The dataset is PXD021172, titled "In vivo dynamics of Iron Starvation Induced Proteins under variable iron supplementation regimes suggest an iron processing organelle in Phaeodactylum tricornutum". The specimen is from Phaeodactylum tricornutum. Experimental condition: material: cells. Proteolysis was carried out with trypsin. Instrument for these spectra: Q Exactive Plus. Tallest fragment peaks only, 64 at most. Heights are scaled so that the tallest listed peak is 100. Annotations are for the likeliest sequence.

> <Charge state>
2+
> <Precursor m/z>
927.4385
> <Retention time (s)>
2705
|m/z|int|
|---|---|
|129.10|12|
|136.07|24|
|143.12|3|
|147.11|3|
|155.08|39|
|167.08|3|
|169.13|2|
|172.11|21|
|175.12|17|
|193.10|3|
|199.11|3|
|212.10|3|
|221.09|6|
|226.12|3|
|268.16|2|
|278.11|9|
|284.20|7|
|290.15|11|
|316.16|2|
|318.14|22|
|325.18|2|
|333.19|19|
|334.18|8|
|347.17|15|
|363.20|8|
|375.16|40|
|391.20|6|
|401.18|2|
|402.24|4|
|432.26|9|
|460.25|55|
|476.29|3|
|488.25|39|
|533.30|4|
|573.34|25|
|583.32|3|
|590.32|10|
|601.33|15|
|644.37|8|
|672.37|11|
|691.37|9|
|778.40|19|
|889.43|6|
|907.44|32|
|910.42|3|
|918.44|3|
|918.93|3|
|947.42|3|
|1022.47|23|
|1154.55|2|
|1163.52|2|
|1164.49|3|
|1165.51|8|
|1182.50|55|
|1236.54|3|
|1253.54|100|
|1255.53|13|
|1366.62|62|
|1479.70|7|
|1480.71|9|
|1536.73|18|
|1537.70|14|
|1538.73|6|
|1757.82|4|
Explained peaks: 175.12 -> y1 +R; 333.19 -> y3 +GT; 432.26 -> y4 +V; 533.30 -> y5 +T; 590.32 -> y6 +G; 691.37 -> y7 +T; 778.40 -> y8 +S; 907.44 -> y9 +E; 1022.47 -> y10 +D; 1182.50 -> y11 +C(cam); 1253.54 -> y12 +A; 1366.62 -> y13 +L; 1479.70 -> y14 +L; 1536.73 -> y15 +G; 155.08 -> b2 +PG; 318.14 -> b3 +Y; 375.16 -> b4 +G; 488.25 -> b5 +L; 601.33 -> b6 +L; 672.37 -> b7 +A; 947.42 -> b9 +C(cam)D; 316.16 -> y3-17; 889.43 -> y9-18; 1164.49 -> y11-18; 583.32 -> b6-18; 290.15 -> a3; 347.17 -> a4; 460.25 -> a5; 573.34 -> a6; 644.37 -> a7; 918.93 -> precursor-17^2; 193.10 -> int(GY-28); 221.09 -> int(GY); 278.11 -> int(GYG); 284.20 -> int(GLL); 334.18 -> int(YGL); 391.20 -> int(GYGL); 136.07 -> immonium Y; 1480.71 -> y14 M+1
Top candidate: PGYGLLAC(cam)DESTGTVGTR
Assignment confidence: confident
Modified residues: carbamidomethylation on C8
Calculated monoisotopic mass: 1852.8625 Da
Mass error: -0.0 ppm
Bond coverage: 15 of 17
From protein: fructose-bisphosphate aldolase (PTTT1_LOCUS32960, A0A8J9X6Q1)
Position in protein: 63-80
Observed mass: 1852.862 Da